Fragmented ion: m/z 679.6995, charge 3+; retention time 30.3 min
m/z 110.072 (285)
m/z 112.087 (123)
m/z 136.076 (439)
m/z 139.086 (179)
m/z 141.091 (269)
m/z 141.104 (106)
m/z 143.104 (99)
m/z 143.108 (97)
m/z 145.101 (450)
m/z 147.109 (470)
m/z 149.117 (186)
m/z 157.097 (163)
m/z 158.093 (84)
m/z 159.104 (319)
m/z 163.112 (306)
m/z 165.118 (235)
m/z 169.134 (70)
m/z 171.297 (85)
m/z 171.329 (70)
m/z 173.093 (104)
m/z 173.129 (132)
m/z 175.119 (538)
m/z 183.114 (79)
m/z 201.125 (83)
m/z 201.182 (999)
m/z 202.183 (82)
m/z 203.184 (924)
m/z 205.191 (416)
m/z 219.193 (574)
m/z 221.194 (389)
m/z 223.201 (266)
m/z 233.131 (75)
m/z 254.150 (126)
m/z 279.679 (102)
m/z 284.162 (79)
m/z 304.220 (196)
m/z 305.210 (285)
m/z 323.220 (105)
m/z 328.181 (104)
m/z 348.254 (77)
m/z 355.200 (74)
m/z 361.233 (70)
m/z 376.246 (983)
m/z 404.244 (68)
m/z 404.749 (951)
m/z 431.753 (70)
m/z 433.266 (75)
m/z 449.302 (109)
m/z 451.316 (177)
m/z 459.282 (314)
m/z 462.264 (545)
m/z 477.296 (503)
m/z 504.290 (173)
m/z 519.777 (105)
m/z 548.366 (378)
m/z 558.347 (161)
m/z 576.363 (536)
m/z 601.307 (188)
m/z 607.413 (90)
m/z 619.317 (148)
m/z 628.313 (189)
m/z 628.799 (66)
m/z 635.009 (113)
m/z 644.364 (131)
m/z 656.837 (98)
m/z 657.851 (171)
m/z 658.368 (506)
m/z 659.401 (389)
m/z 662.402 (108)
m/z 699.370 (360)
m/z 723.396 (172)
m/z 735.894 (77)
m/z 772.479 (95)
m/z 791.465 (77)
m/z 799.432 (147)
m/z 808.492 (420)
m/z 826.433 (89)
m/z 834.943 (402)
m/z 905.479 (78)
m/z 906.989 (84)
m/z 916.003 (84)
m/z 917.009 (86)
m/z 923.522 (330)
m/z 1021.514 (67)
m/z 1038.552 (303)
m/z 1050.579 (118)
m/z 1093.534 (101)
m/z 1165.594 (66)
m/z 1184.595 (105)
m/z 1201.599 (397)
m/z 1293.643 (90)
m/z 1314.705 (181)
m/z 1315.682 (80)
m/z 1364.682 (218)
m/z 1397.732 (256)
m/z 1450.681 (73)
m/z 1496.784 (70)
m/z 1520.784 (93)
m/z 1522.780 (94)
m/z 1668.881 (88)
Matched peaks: 175.119 y1, 607.413 y2, 361.233 y3++, 808.492 y4, 404.749 y4++, 923.522 y5, 462.264 y5++, 1038.552 y6, 519.777 y6++, 1201.599 y7, 601.307 y7++, 1314.705 y8, 657.851 y8++, 376.246 b1, 477.296 b2, 576.363 b3, 723.396 b4, 158.093 y1-NH3, 791.465 y4-NH3, 1021.514 y6-NH3, 1184.595 y7-NH3, 1397.732 y9-CH4SO, 459.282 b2-H2O, 558.347 b3-H2O, 659.401 b4-CH4SO, 772.479 b5-CH4SO, 1050.579 b7-CH4SO, 1165.594 b8-CH4SO, 348.254 a1, 449.302 a2, 548.366 a3, 658.368 p-CH4SO+++, 112.087 imm. R-NH3, 136.076 imm. Y, 305.210 tag ion
Leading candidate: [iTRAQ8plex]-ATVM[Oxidation]LYDDSNK[iTRAQ8plex]R [high]
Elemental formula: C73[13C]14H145N23[15N]2O28S; Calculated mass: 2036.0822 Da; Precursor mass error: -2.7 ppm; Matched intensity: 46%; Backbone bonds with an ion: 11 of 11; Observed mass: 2036.077 Da; Order taken from the database: none

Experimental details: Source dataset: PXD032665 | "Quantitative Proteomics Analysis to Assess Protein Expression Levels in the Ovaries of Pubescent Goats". The sample originates from Capra hircus. Sample conditions: strain: Anhui white goat; material: ovary; itraq mix: prepubertal and pubertal ovaries. Proteolytic enzyme: trypsin. Acquisition instrument: Q Exactive HF.